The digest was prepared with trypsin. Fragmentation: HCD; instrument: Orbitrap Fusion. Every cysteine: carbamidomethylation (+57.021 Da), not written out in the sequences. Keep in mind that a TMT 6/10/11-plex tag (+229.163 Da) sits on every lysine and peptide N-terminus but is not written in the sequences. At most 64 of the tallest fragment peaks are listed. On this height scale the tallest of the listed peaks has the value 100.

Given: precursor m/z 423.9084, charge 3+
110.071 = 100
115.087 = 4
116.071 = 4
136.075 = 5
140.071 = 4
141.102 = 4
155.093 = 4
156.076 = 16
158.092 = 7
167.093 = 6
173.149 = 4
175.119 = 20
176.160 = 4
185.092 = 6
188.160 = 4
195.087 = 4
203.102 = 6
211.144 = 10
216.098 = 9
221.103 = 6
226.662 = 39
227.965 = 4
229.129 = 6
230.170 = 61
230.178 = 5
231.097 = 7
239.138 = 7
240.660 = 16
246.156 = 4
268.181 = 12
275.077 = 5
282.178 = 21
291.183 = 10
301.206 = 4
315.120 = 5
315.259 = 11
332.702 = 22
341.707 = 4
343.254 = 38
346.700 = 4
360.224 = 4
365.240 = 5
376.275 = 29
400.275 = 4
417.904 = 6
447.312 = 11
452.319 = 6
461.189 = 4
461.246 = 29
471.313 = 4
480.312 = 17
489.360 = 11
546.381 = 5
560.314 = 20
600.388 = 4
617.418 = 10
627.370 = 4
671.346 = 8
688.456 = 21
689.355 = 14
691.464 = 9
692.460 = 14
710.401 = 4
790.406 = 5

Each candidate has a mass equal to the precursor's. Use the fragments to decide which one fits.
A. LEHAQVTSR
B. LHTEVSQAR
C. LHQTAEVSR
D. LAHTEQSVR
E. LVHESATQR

B fits best. Matched b and y ion counts: 2 for A, 11 for B, 5 for C, 2 for D and 2 for E.

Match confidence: 0.99
What each peak is: 110.07 = imm H, 158.09 = y1-NH3, 175.12 = y1, 203.10 = internal TE-CO, 216.10 = internal SQ, 229.13 = y2-NH3, 230.17 = tag ion, 231.10 = internal TE, 240.66 = b2^2, 246.16 = y2, 282.18 = b3-H2O^2, 291.18 = b3^2, 315.26 = a1, 343.25 = b1, 346.70 = b4-H2O^2, 417.90 = parent-H2O^3, 452.32 = a2, 461.25 = y4, 480.31 = b2, 560.31 = y5, 671.35 = y6-H2O, 689.36 = y6, 710.40 = b4, 790.41 = y7